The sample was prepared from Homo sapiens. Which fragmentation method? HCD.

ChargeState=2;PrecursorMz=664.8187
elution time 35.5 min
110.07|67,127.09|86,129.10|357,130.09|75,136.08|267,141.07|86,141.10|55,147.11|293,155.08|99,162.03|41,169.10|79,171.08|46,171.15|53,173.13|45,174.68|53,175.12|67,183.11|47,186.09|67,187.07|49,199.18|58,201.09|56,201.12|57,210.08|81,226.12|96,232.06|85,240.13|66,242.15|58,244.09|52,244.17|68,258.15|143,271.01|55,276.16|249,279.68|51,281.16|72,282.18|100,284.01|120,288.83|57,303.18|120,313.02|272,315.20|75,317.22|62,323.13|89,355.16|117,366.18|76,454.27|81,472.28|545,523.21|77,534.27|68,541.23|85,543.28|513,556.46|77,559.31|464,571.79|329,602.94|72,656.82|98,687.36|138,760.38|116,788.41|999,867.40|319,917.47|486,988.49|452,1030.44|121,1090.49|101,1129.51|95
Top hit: ADGPAETQSPVEK [0.99]
PTMs: none
Formula: C55H89N15O23
Calculated mass: 1327.6256 Da
Precursor mass error: -2.1 ppm
Intensity explained: 65%
Bond coverage: 10 of 12
Precursor neutral mass: 1327.623 Da
Stretches of unproven order: A1-D2, P10-V11
Assigned peaks:
127.09: GP-CO internal
129.10: y1-H2O
130.09: y1-NH3
141.10: PA-CO internal
147.11: y1
155.08: GP internal
169.10: PA internal
187.07: b2
201.09: AE internal
226.12: GPA internal
244.09: b3
258.15: y2-H2O
276.16: y2
323.13: b4-H2O
355.16: GPAE internal
454.27: y4-H2O
472.28: y4
523.21: b6-H2O
534.27: y10-H2O²⁺
541.23: b6
543.28: y10²⁺
559.31: y5
571.79: y11²⁺
687.36: y6
788.41: y7
917.47: y8
988.49: y9